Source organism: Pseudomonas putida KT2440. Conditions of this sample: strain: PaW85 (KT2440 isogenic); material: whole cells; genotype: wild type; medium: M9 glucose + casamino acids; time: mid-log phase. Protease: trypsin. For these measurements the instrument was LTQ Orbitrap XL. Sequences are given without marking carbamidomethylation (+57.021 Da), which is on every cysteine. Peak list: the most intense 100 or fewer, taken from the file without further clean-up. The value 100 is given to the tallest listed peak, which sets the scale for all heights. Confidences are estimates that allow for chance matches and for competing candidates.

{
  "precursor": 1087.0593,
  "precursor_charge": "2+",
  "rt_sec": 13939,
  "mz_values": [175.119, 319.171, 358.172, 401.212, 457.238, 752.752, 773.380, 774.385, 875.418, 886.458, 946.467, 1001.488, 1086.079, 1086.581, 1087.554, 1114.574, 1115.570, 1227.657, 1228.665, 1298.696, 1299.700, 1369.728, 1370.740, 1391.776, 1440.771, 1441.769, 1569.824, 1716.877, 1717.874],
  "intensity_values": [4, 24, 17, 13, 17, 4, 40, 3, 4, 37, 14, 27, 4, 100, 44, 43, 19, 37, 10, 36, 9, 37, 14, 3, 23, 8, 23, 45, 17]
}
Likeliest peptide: TGAQVFEAAAIIDLPELDGSR
Chance of being right: 0.99
Share of listed intensity explained: 75% | Bonds covered: 13 of 20 | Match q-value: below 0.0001 | Source protein: Adenine phosphoribosyltransferase (apt, Q88F33) | Protein positions: 142-162 | Species: Pseudomonas putida | Measured neutral mass: 2172.104 Da | Residues whose order the peaks leave open: T1-Q4, P15-D18, G19-S20
Fragment assignments: y1 (175.119), y3 (319.171), b4 (358.172), b5 (457.238), y7 (773.380), y7+i (774.385), b9 (875.418), y8 (886.458), b10 (946.467), y9 (1001.488), y10 (1114.574), y10+i (1115.570), y11 (1227.657), y11+i (1228.665), y12 (1298.696), y12+i (1299.700), y13 (1369.728), y13+i (1370.740), y14 (1440.771), y14+i (1441.769), y15 (1569.824), y16 (1716.877), y16+i (1717.874)